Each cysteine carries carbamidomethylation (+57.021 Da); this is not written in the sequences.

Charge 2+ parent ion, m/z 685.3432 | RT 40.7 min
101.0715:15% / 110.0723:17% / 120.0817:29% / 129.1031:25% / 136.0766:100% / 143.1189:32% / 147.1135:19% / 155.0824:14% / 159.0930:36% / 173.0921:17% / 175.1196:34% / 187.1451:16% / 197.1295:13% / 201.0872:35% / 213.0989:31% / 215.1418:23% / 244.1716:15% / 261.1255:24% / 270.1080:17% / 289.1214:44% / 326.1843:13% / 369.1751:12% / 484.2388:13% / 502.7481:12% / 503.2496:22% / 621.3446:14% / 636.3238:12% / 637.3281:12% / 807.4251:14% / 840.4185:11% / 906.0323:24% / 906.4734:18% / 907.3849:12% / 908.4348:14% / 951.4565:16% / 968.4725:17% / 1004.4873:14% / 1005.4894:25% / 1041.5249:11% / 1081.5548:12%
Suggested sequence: (fo)-M(ox)LLQQDLSSYK [0.75]
Interpreted peaks: y1 147.1135; y4 484.2388; y7 840.4185; y8 968.4725; y9 1081.5548; b2 289.1214; y1-H2O 129.1031; y8-NH3 951.4565; a2 261.1255; immonium Q 101.0715; immonium Y 136.0766

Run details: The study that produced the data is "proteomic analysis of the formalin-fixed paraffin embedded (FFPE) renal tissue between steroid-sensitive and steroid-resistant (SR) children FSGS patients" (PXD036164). Species of origin: Homo sapiens. Sample conditions: material: kidney biopsy, formalin-fixed paraffin-embedded; clinical group: focal segmental glomerulosclerosis (children). Protease for the digest: trypsin. Which instrument and fragmentation? Q Exactive HF and HCD.